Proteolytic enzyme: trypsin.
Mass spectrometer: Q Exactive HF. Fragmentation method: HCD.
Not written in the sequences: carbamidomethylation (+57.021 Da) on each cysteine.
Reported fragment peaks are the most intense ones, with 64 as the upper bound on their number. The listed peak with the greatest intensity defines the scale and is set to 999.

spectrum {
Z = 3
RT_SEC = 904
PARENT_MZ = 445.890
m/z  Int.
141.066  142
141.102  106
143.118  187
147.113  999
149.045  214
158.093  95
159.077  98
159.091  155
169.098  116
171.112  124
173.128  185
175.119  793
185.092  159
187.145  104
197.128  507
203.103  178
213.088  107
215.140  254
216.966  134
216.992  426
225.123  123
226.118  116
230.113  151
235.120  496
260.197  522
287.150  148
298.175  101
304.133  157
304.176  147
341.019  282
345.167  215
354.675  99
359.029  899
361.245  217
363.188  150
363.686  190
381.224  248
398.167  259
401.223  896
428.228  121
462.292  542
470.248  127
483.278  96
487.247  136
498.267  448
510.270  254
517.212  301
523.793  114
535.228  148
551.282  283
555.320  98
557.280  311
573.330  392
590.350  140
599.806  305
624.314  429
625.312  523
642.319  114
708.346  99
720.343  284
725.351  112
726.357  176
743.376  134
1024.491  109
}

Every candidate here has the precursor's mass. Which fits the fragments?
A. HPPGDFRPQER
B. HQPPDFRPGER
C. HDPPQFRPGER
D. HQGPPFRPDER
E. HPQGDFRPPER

(E)

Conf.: 99%
Labelled peaks: y(6)^2 (401.22), y(1) (175.12), b(2) (235.12), y(4) (498.27), y(10)^2 (599.81), b(5)-H2O (517.21), y(9)^2 (551.28), int(PQGD) (398.17), b(3)-H2O (345.17), b(5) (535.23), y(8)^2 (487.25), y(1)-NH3 (158.09)
Probably mixed in: ELRENTQTTIK (3+, m/z 444.91): y(1) (147.11), y(2) (260.20), y(3) (361.25), y(4) (462.29), y(5) (590.35), b(5) (642.32)